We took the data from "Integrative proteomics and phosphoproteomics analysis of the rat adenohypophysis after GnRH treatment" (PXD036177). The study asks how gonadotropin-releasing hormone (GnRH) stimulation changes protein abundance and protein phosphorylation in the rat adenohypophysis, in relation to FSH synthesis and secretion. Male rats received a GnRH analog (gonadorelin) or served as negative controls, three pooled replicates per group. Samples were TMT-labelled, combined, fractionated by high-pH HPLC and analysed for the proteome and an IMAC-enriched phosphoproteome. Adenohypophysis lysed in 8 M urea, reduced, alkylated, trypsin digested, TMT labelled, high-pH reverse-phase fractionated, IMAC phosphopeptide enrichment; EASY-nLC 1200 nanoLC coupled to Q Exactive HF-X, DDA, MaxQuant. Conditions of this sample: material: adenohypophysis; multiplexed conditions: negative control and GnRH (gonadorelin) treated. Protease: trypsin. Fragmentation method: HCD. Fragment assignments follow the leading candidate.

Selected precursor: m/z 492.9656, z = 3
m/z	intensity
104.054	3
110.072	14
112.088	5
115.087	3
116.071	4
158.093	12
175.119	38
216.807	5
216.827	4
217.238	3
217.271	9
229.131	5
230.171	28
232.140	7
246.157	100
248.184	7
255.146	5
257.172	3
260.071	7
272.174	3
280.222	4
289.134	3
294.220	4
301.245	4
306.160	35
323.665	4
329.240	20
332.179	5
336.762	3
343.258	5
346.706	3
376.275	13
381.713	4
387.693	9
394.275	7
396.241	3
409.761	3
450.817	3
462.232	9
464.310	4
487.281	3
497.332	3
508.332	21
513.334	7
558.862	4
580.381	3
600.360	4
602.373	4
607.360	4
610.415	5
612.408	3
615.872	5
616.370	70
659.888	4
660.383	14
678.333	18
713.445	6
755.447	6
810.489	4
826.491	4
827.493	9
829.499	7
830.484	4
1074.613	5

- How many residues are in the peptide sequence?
  Residues: 9.

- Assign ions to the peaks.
  175.119 [y1], 246.157 [y2], 462.232 [y4], 289.134 [y5²⁺], 294.220 [b1²⁺], 394.275 [b3²⁺], 450.817 [b4²⁺], 508.332 [b5²⁺], 558.862 [b6²⁺], 616.370 [b7²⁺], 158.093 [y1-NH3], 229.131 [y2-NH3], 607.360 [b7-H2O²⁺], 112.088 [immonium R-NH3], 230.171 [whole tag]

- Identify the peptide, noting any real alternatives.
  #1 [+229.1629]-K[+229.1629]LSLDTDAR, 99%

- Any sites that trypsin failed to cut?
  1 left uncut: after K1.

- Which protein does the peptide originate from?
  SAFB-like transcription modulator (Sltm, A0A0G2K904), residues 747 to 755 (other genes whose proteins hold it: 2).